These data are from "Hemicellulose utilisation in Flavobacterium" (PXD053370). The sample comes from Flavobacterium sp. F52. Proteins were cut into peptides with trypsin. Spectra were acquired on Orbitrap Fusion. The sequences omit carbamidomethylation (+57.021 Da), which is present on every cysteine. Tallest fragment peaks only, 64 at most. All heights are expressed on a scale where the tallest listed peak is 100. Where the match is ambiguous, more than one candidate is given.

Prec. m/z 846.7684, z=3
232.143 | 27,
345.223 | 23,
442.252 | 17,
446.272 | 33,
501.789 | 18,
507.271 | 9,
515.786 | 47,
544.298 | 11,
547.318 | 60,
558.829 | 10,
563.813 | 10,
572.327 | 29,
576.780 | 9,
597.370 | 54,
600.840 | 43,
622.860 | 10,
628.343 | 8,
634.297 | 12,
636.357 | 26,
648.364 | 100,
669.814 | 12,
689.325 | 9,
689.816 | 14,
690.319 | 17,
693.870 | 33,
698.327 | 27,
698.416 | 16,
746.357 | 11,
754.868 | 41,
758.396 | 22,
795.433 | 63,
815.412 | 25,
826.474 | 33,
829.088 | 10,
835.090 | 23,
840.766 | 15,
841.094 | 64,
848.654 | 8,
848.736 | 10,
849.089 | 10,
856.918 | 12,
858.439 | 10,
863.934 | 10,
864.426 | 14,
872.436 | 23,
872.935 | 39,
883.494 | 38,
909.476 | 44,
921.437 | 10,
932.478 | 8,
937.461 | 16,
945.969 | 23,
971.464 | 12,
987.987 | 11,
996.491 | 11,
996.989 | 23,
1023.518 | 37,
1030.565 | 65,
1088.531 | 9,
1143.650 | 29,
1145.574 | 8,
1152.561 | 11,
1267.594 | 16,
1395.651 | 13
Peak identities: 345.223 y3 | 446.272 y4 | 547.318 y5 | 648.364 y6 | 795.433 y7 | 909.476 y8 | 1023.518 y9 | 1152.561 y10 | 576.780 y10^2 | 1267.594 y11 | 634.297 y11^2 | 669.814 y12^2 | 1395.651 y13 | 698.327 y13^2 | 754.868 y14^2 | 856.918 y16^2 | 971.464 y18^2 | 597.370 b5 | 698.416 b6 | 826.474 b7 | 883.494 b8 | 442.252 b8^2 | 1030.565 b9 | 515.786 b9^2 | 1143.650 b10 | 572.327 b10^2 | 600.840 b11^2 | 636.357 b12^2 | 693.870 b13^2 | 758.396 b14^2 | 815.412 b15^2 | 872.436 b16^2 | 945.969 b17^2 | 996.491 b18^2 | 689.325 y13-18^2 | 689.816 y13-17^2 | 746.357 y14-17^2 | 507.271 b9-17^2 | 563.813 b10-17^2 | 937.461 b17-17^2 | 987.987 b18-17^2 | 1088.531 b20-18^2 | 1145.574 b21-17^2 | 840.766 prec-18^3 | 841.094 prec-17^3 | 690.319 y13-17^2 13C | 872.935 b16^2 13C | 996.989 b18^2 13C
ID: KQLNITQGFLGADENNFTTTLGR
Probability correct: 0.99
Modified residues: none; Elemental formula: C110H176N32O37; Calculated mass: 2537.2874 Da; Precursor mass error: -1.6 ppm; Share of listed intensity explained: 87%; Stretches of unproven order: K1-I5, L21-R23